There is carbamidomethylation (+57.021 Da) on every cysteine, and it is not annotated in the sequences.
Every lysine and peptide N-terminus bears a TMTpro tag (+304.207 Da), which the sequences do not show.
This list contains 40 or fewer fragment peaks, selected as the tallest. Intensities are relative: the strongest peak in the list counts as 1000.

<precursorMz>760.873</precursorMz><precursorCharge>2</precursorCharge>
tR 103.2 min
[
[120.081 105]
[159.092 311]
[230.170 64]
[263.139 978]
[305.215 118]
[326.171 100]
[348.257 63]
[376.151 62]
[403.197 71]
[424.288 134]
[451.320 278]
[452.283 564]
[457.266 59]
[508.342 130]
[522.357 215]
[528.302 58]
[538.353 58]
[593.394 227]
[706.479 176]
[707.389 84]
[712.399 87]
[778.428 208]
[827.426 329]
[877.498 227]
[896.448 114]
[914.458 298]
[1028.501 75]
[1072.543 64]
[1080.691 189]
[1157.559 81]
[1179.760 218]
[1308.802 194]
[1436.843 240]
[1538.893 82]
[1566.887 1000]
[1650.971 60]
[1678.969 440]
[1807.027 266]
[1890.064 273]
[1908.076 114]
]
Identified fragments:
- 263.14: y2
- 452.28: b1
- 712.40: b3
- 827.43: b4
- 914.46: b5
- 1157.56: b7
- 403.20: y4-H2O
- 896.45: b5-H2O
- 424.29: a1
- 376.15: int. PYD
- 120.08: imm(F)
- 159.09: imm(W)
- 305.22: whole tag
Peptide matches: {"FPYDSWGTPF": 0.99}
Modifications: only the fixed ones
Chemical formula: C69[13C]7H98N12[15N]2O19
Calculated mass: 1519.7308 Da
Intensity explained: 39%
Backbone bonds with an ion: 6 of 9
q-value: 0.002
Organism: Rattus norvegicus
Termini: one end was not made by the enzyme
Residues the ladder does not order: P2-Y3, W6-G7, P9-F10

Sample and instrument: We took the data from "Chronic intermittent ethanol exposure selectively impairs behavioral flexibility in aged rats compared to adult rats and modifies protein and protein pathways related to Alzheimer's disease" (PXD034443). Source organism: Rattus norvegicus. Experimental condition: material: hippocampus; time: aged (70 weeks old at start); tmt mix: ethanol gavage and water gavage rats; fraction: 8. Digestion protease: trypsin. Instrument of acquisition: Q Exactive HF.